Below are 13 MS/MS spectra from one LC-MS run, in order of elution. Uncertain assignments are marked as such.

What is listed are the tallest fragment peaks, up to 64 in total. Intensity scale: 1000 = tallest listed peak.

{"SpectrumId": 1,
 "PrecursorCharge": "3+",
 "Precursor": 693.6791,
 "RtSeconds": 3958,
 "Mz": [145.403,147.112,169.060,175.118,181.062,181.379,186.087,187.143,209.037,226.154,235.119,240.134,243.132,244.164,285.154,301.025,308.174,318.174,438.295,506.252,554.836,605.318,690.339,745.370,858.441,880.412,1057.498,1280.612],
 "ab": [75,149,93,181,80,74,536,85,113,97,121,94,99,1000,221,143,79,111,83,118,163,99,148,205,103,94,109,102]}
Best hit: ANVIDSTPGTYTIEVTGDPK picked at isotope +1
Confidence: very likely, 90%
Modifications: none
Calculated monoisotopic mass: 2077.0215 Da
Backbone bonds with an ion: 5 of 19
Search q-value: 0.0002
Protein match: Acetolactate synthase small subunit (ilvH, A0A0K2G8V2)
Measured neutral mass: 2078.015 Da (M+1 peak)
Matched peaks: y1 at 147.112; b2-NH3 at 169.060; b2 at 186.087; y2-H2O at 226.154; int. IE at 243.132; y2 at 244.164; b3 at 285.154; y7 at 745.370

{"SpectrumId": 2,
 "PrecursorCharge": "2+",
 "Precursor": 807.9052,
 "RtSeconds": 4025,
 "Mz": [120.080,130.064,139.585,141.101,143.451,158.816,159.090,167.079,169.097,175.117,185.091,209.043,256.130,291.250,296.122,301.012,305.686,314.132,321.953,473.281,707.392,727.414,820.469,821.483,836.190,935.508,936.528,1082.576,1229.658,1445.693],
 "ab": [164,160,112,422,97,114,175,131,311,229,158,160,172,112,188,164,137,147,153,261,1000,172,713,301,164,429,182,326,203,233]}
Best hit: APSEFFDLPHGLQR picked at isotope +1
Confidence: near certain, 99%
Modifications: none
Calculated monoisotopic mass: 1612.7998 Da
Backbone bonds with an ion: 9 of 13
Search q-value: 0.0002
Protein match: Novel STAND NTPase 5 domain-containing protein (NITMOv2_0746, A0A0K2G995)
Measured neutral mass: 1613.796 Da (M+1 peak)
Matched peaks: immonium F at 120.080; a2 at 141.101; b2 at 169.097; y1 at 175.117; int. PS at 185.091; b3 at 256.130; int. PSE-H2O at 296.122; int. PSE at 314.132; y4 at 473.281; y6 at 707.392; y7 at 820.469; y8 at 935.508; y9 at 1082.576; y10 at 1229.658; y12 at 1445.693

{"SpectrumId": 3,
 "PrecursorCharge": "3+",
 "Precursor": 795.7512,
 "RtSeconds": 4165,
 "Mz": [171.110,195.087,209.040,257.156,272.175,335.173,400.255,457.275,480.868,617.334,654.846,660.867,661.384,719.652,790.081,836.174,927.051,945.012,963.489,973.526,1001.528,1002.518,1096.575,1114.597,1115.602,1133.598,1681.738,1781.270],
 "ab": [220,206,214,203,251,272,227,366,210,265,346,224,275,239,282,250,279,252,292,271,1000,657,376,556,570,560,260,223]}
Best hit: IWARPTFEIHGLTGGYQGPGVK picked at isotope +1
Confidence: very likely, 90%
Modifications: none
Calculated monoisotopic mass: 2383.2437 Da
Backbone bonds with an ion: 7 of 21
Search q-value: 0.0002
Protein match: Putative Peptidase M20 (NITMOv2_4593, A0A0K2GJ51)
Measured neutral mass: 2384.232 Da (M+1 peak)
Matched peaks: int. HG at 195.087; a2 at 272.175; y4 at 400.255; y5 at 457.275; b10-H2O(2+) at 617.334; b11(2+) at 654.846; y10 at 963.489; a8 at 973.526; b8 at 1001.528; b9-H2O at 1096.575; b9 at 1114.597; y12-H2O at 1115.602; y12 at 1133.598

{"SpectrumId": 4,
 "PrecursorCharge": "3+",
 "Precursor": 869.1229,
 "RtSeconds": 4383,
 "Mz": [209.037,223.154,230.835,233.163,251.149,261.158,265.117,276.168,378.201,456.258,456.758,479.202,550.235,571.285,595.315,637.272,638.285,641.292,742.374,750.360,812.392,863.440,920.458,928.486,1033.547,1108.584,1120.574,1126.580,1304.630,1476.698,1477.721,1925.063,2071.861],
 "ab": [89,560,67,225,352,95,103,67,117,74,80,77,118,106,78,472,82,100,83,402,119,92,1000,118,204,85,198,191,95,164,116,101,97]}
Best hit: HITYLVNAAGYFKPTPFLDHTAK picked at isotope +1
Confidence: very likely, 90%
Modifications: none
Calculated monoisotopic mass: 2603.3536 Da
Backbone bonds with an ion: 6 of 22
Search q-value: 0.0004
Protein match: Putative 3-oxoacyl-(Acyl-carrier-protein) reductase (NITMOv2_4239, A0A0K2GI21)
Measured neutral mass: 2604.347 Da (M+1 peak)
Matched peaks: a2 at 223.154; b2 at 251.149; int. ITY at 378.201; y4 at 456.258; b8(2+) at 456.758; y5 at 571.285; y8 at 928.486; y10-H2O at 1108.584; y10 at 1126.580

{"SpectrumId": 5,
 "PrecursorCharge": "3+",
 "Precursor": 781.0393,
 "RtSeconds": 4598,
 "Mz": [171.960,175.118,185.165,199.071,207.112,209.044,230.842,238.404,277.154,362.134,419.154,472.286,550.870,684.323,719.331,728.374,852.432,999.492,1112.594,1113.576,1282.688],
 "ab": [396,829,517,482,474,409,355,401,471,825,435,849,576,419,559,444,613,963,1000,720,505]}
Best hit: ESYGIYAC[Carbamidomethyl]NGILFNHESPLR picked at isotope +1
Confidence: very likely, 85%
Modifications: carbamidomethylation on C8
Calculated monoisotopic mass: 2339.1005 Da
Backbone bonds with an ion: 6 of 19
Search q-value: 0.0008
Protein match: GDP-mannose 4,6-dehydratase (gmd, A0A0K2GG40)
Measured neutral mass: 2340.096 Da (M+1 peak)
Matched peaks: y1 at 175.118; b2-H2O at 199.071; int. IY at 277.154; b3-H2O at 362.134; b4-H2O at 419.154; y4 at 472.286; y7 at 852.432; y8 at 999.492; y9 at 1112.594; y11 at 1282.688

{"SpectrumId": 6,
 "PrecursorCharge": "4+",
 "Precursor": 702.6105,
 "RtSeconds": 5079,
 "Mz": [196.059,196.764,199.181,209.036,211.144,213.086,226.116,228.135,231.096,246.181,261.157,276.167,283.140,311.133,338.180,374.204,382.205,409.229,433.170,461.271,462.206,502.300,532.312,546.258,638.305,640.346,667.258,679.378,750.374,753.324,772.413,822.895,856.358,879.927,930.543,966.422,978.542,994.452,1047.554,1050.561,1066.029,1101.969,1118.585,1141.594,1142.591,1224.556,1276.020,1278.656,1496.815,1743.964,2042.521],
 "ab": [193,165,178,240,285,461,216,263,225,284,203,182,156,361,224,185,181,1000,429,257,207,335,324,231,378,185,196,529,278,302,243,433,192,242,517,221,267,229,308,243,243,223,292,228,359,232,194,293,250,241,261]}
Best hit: DPYGIKPLYIGDGHHYWLFASQVK picked at isotope +3
Confidence: near certain, 99%
Modifications: none
Calculated monoisotopic mass: 2803.4122 Da
Backbone bonds with an ion: 13 of 23
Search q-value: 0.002
Protein match: asparagine synthase (glutamine-hydrolyzing) (NITMOv2_3492, A0A0K2GGA1)
Measured neutral mass: 2806.413 Da (M+3 peak)
Matched peaks: b2 at 213.086; y2 at 246.181; int. PLY at 374.204; b4 at 433.170; y4 at 461.271; int. KPLY at 502.300; y5 at 532.312; b5 at 546.258; y6 at 679.378; y14(2+) at 822.895; y8 at 978.542; b9 at 1047.554; y18(2+) at 1066.029; y9 at 1141.594; y9 isotope at 1142.591; y10 at 1278.656

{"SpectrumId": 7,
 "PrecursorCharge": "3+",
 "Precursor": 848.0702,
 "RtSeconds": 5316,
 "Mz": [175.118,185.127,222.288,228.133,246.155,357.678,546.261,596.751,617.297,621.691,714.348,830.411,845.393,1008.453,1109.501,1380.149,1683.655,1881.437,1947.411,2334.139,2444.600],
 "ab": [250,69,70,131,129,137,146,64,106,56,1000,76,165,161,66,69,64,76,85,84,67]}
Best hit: INSAASLLSW[Oxidation]DQETYMPAGGGEAR picked at isotope +2
Confidence: very likely, 90%
Modifications: oxidation on W10
Calculated monoisotopic mass: 2539.1649 Da
Backbone bonds with an ion: 9 of 23
Protein match: Metal-dependent carboxypeptidase (NITMOv2_0918, A0A0K2G9S9)
Measured neutral mass: 2541.189 Da (M+2 peak)
Matched peaks: y1 at 175.118; b2 at 228.133; y2 at 246.155; y8(2+) at 357.678; y6 at 546.261; y7 at 617.297; y8 at 714.348; y9 at 845.393; y10 at 1008.453; y11 at 1109.501

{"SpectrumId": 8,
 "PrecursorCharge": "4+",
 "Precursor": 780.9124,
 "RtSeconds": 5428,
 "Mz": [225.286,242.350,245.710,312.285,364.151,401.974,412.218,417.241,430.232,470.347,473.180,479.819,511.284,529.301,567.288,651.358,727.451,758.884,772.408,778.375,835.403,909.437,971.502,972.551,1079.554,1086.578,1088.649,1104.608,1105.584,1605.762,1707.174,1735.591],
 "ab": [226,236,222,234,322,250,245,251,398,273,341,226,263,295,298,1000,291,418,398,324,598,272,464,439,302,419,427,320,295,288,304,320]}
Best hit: TLDKAPAIAAQVDLHGAASLLDLGGGPGTYAR picked at isotope +1
Confidence: toss-up, 60%
Measured neutral mass: 3119.620 Da (M+1 peak)
Matched peaks: int. DKAP at 412.218; b5-H2O at 511.284; b5 at 529.301; y5 at 567.288; y8 at 778.375; y9 at 835.403; b22(2+) at 1086.578

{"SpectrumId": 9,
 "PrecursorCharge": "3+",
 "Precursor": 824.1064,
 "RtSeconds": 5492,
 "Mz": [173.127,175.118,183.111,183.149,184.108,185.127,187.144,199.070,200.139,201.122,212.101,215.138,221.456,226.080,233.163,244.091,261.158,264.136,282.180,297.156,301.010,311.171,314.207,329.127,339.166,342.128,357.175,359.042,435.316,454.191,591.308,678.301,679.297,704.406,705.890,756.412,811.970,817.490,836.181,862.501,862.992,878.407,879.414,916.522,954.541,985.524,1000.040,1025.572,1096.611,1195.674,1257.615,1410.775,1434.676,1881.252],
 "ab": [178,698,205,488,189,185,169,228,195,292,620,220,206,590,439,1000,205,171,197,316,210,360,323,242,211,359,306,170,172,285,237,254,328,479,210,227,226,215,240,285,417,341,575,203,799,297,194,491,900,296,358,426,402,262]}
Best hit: ENLDSSVTLVNTVAAHILSSGGKR picked at isotope +2
Confidence: near certain, 99%
Modifications: none
Calculated monoisotopic mass: 2467.3031 Da
Backbone bonds with an ion: 13 of 23
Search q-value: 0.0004
Protein match: Octaprenyl-diphosphate synthase (ispB, A0A0K2GGN4)
Measured neutral mass: 2469.297 Da (M+2 peak)
Matched peaks: int. VT-CO at 173.127; y1 at 175.118; int. VT-H2O at 183.111; int. TL-CO at 187.144; int. VT at 201.122; int. TL at 215.138; b2-H2O at 226.080; b2 at 244.091; int. VTL at 314.207; b3-H2O at 339.166; b3 at 357.175; b4-H2O at 454.191; y6 at 591.308; y7 at 704.406; y14(2+) at 705.890; y16(2+) at 811.970; y8 at 817.490; y17(2+) at 862.501; y9 at 954.541; y10 at 1025.572; y11 at 1096.611; y12 at 1195.674; y14 at 1410.775

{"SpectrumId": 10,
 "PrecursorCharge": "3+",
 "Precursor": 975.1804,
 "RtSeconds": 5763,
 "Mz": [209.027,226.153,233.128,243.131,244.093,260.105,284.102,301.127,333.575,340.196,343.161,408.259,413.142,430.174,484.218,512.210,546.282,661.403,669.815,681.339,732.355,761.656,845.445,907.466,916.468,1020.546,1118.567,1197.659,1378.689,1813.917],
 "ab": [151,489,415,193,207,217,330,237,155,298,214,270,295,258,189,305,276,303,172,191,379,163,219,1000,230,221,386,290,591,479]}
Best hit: WNEVLELPKPPAGLPYTTAIWHYAR picked at isotope +1
Confidence: very likely, 90%
Modifications: none
Calculated monoisotopic mass: 2921.5228 Da
Backbone bonds with an ion: 10 of 24
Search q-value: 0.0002
Protein match: Tetratricopeptide repeat protein (NITMOv2_0020, A0A0K2G6J2)
Measured neutral mass: 2922.519 Da (M+1 peak)
Matched peaks: int. PK at 226.153; int. LE at 243.131; int. NE at 244.093; b2-NH3 at 284.102; b2 at 301.127; int. NEV at 343.161; b3-NH3 at 413.142; b3 at 430.174; b4-NH3 at 512.210; y4 at 546.282; y11-NH3(2+) at 681.339; y5 at 732.355; y6 at 845.445; y16(2+) at 907.466; y7 at 916.468; y9 at 1118.567; y21(2+) at 1197.659; y11 at 1378.689; y16 at 1813.917

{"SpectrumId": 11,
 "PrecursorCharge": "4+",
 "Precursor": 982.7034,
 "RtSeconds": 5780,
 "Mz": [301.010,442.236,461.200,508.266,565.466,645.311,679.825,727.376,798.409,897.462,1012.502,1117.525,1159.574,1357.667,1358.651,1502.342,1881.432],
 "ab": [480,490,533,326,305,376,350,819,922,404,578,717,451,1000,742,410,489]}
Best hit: MTQEGQSFEAVLKDAQQAGYAEADPTFDVAGIDSAHK picked at isotope +2
Confidence: long shot, 15%
Competing matches: MTQEGQSFEAVLKDAQ[Deamidated]QAGYAEADPTFDVAGIDSAHK picked at isotope +1 [long shot, 10%]; MTQEGQ[Deamidated]SFEAVLKDAQQAGYAEADPTFDVAGIDSAHK picked at isotope +1 [long shot, 10%]; MTQ[Deamidated]EGQSFEAVLKDAQQAGYAEADPTFDVAGIDSAHK picked at isotope +1 [long shot, 10%]
A deamidated peptide is hard to tell from a heavier isotope of the unmodified one.
Measured neutral mass: 3926.784 Da (M+2 peak)
Matched peaks, assuming the first: y4 at 442.236; int. DPTF at 461.200; y7 at 727.376; y8 at 798.409; y9 at 897.462; y10 at 1012.502; y11 at 1159.574; y13 at 1357.667

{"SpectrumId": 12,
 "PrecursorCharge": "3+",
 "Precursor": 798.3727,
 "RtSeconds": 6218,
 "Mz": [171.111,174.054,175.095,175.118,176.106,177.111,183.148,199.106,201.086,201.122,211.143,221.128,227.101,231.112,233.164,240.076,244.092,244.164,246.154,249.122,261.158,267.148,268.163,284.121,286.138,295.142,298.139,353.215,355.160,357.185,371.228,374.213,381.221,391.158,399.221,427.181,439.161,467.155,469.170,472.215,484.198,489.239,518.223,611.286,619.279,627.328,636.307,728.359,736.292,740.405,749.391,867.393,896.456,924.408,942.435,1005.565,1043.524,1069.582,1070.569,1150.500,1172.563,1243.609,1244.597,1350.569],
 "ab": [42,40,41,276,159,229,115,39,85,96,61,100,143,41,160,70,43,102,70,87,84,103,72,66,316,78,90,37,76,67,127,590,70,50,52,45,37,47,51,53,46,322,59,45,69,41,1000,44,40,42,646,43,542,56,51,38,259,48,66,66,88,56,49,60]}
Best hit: LGDISYW[Dioxidation]GPEAEFFIFDQAR
Confidence: very likely, 85%
Modifications: dioxidation on W7
Calculated monoisotopic mass: 2392.1012 Da
Backbone bonds with an ion: 14 of 19
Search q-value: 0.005
Protein match: Glutamine synthetase (glnA, A0A0K2G9R8)
Measured neutral mass: 2392.096 Da
Matched peaks: b2 at 171.111; y1 at 175.118; int. PE-CO at 199.106; int. EA at 201.086; int. IS at 201.122; int. PE at 227.101; int. FI-CO at 233.164; int. DQ at 244.092; y2 at 246.154; int. FI at 261.158; int. FF-CO at 267.148; int. GPE at 284.121; b3 at 286.138; int. FF at 295.142; int. PEA at 298.139; int. GPEA at 355.160; y3-NH3 at 357.185; a4 at 371.228; y3 at 374.213; int. FDQ at 391.158; b4 at 399.221; int. PEAE at 427.181; int. YW[Dioxidation]G at 439.161; int. SYW[Dioxidation] at 469.170; y4-NH3 at 472.215; y4 at 489.239; y5-NH3 at 619.279; y5 at 636.307; y6 at 749.391; y7 at 896.456; b8 at 924.408; y8 at 1043.524; b10 at 1150.500; y9 at 1172.563; y10 at 1243.609; b12 at 1350.569

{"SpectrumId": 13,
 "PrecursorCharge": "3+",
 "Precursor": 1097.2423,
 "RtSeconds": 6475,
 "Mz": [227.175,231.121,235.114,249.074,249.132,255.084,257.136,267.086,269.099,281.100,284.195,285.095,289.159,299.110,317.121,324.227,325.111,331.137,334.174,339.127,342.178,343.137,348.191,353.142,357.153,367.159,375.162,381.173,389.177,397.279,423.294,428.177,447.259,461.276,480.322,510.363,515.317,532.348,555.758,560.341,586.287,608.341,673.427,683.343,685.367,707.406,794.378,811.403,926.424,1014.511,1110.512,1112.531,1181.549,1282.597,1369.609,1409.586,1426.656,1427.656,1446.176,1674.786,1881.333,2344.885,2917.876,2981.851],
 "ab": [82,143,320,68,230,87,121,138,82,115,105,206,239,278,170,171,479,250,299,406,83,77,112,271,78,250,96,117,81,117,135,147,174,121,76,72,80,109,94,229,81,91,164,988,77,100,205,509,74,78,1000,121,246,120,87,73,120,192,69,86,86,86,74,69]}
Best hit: YAVLLLFPLLVGWQTFGSTAPSDQPPAENR picked at isotope +2
Confidence: near certain, 98%
Modifications: none
Calculated monoisotopic mass: 3286.7026 Da
Backbone bonds with an ion: 15 of 29
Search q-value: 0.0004
Protein match: Putative Cytochrome c (NITMOv2_0739, A0A0K2G8B3)
Measured neutral mass: 3288.705 Da (M+2 peak)
Matched peaks: int. LL at 227.175; int. AVL at 284.195; y2 at 289.159; int. PLL at 324.227; b3 at 334.174; y6(2+) at 342.178; int. AVLL at 397.279; int. PLLV at 423.294; int. PSDQ at 428.177; b4 at 447.259; a5 at 532.348; y10(2+) at 555.758; b5 at 560.341; y5 at 586.287; b6 at 673.427; y6 at 683.343; y7-NH3 at 794.378; y7 at 811.403; y8 at 926.424; y10 at 1110.512; y11 at 1181.549; y12 at 1282.597; y13 at 1369.609; y14 at 1426.656; y14 isotope at 1427.656; y16 at 1674.786

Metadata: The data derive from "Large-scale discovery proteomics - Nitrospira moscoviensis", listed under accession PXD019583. Sample from Nitrospira moscoviensis. Conditions of this sample: run type: fraction series; strain: M-1; genome: NZ_CP011801.1; material: cells; medium: NOB mineral salts medium with nitrite; setting: membrane bioreactor, steady state; extract: soluble protein fraction, high pH reversed-phase fractionated; fraction: high pH fraction 8. The peptides come from proteins digested with trypsin. Data acquired on Q Exactive.